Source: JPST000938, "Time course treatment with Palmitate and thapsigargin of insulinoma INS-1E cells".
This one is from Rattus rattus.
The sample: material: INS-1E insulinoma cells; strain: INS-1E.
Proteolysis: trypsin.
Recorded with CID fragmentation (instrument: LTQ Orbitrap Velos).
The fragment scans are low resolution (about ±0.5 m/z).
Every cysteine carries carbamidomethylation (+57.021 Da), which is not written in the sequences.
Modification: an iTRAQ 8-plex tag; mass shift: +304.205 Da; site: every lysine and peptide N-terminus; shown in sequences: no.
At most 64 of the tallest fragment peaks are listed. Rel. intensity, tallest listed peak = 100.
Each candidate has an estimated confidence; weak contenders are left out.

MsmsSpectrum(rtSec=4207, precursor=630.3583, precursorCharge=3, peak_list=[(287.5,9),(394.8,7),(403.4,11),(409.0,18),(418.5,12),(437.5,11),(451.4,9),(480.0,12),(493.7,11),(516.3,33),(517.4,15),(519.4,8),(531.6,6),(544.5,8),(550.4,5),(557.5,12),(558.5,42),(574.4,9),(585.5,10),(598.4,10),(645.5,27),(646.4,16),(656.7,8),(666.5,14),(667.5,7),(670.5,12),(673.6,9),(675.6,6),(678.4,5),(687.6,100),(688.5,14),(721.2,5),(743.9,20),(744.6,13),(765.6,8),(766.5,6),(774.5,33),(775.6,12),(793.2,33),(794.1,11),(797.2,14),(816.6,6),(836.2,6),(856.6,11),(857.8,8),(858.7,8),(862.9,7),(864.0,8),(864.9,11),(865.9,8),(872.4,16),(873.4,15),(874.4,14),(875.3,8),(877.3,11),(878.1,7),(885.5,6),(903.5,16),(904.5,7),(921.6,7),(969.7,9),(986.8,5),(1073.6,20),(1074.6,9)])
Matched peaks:
- 403.4: y3+ +VER
- 516.3: y4+ +I
- 645.5: y5+ +E
- 774.5: y6+ +E
- 903.5: y7+ +E
- 1073.6: y9+ +GL
- 418.5: b1+ +L
- 574.4: b2+ +R
- 816.6: b4+ +LE
- 409.0: b4++
- 437.5: b5++ +G
- 986.8: b6+ +L
- 558.5: b7++ +E
- 743.9: b10++ +EEI
- 793.2: b11++ +V
- 885.5: y7-H2O+
- 557.5: b2-NH3+
- 856.6: b5-NH3+
- 678.4: b9-H2O++
- 687.6: b3+ or b9++
- 517.4: y4+ isotope
- 775.6: y6+ isotope
- 904.5: y7+ isotope
- 1074.6: y9+ isotope
Possible peptides:
1) LRLEGLEEEIVER (confidence 0.99)
Formula: C75[13C]7H141N22[15N]O27
Error: -2.2 ppm
Intensity explained: 55%
Protein: CDC45 cell division cycle 45-like (S. cerevisiae) (Cdc45, A0ABZ3NNK4)
Position in protein: 159-171
Order not shown by the fragments: L3-E4, E12-R13